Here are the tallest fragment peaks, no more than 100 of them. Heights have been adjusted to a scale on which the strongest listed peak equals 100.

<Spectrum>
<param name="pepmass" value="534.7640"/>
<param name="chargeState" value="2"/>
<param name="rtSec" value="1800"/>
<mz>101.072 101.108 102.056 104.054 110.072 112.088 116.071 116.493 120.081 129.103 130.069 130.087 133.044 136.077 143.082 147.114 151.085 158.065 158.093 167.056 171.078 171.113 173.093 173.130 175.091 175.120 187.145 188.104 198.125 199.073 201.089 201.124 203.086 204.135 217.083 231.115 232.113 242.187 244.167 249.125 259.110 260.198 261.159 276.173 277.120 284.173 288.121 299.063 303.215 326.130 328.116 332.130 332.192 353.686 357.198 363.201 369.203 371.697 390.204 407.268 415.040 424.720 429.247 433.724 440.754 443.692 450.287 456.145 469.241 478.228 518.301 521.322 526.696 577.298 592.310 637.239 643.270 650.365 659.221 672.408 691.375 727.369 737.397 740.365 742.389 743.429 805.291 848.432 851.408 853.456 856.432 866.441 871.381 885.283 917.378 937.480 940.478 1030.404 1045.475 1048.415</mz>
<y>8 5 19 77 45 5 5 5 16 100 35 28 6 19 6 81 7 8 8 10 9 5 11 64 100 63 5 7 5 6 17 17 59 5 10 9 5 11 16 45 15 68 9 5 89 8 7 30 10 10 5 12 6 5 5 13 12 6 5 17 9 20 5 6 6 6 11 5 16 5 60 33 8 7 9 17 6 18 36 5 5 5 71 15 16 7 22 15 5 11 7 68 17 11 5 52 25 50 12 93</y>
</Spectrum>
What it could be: {"MAESEAFKR": "99%"}
Modifications: none
Chemical formula: C45H73N13O15S
Monoisotopic mass: 1067.5070 Da
Mass error: +6.0 ppm
Intensity explained: 34%
Cleavages seen: 8 of 8
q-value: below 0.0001
Residues the ladder does not order: none
Identified fragments: y1 175.120; y2 303.215; y3 450.287; y4 521.322; y5 650.365; y6 737.397; y6^2+ 369.203; y7 866.441; y7^2+ 433.724; y8 937.480; y8^2+ 469.241; b2 203.086; b3 332.130; y1-17 158.093; y7-18 848.432; y7-18^2+ 424.720; a2 175.091; internal AES 288.121; immonium K 101.108; immonium E 102.056; immonium M 104.054; immonium R-17 112.088; immonium F 120.081

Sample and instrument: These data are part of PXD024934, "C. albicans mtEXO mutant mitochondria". Biological source: Candida albicans. Sample conditions: material: isolated mitochondria; extract: FASP trypsin digest. Digestion: trypsin. The instrument was LTQ Orbitrap Elite, and the fragmentation method was HCD.